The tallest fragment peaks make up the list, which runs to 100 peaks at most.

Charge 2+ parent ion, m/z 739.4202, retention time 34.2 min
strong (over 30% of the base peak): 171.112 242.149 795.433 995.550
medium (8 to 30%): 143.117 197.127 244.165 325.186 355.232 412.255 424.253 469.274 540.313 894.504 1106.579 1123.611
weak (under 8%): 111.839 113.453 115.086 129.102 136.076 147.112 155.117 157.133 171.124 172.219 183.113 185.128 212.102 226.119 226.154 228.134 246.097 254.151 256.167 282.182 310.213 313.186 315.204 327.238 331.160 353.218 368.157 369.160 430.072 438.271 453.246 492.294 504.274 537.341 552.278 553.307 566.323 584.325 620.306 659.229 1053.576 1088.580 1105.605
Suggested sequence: VAALQTVGPTAGPAPK
Probability: 0.99
Chemical formula: C66H112N18O20 | Calculated monoisotopic mass: 1476.8300 Da | Mass error: -2.8 ppm | Cleavages seen: 12 of 15 | Order not fixed by the main ion series: V1-A2, G8-T10
Peak annotations: 129.102 = y1-18, 143.117 = a2, 147.112 = y1, 157.133 = int. AL-28, 171.112 = b2, 185.128 = int. AL, 226.119 = int. AGP, 226.154 = y2-18, 242.149 = b3, 244.165 = y2, 254.151 = int. VGP, 256.167 = int. AAL, 313.186 = int. ALQ, 315.204 = y3, 327.238 = a4, 355.232 = b4, 412.255 = y4, 469.274 = y5, 540.313 = y6, 553.307 = y12-18^2, 566.323 = b6-18, 795.433 = y9, 894.504 = y10, 995.550 = y11, 1105.605 = y12-18, 1106.579 = y12-17, 1123.611 = y12

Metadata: organism=Homo sapiens. Digestion protease: trypsin. Fragmentation technique: HCD.